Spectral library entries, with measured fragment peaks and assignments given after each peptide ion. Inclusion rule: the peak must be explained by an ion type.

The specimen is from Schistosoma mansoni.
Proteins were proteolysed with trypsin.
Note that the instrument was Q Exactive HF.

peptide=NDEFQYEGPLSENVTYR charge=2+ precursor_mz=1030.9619
1135.563	100.0 y10
1427.677	87.1 y12
359.120	45.2 b3
230.077	29.4 b2
1264.610	25.2 y11
1078.543	24.8 y9
868.408	20.7 y7
175.119	12.6 y1
439.226	12.4 y3
Confidence: 99%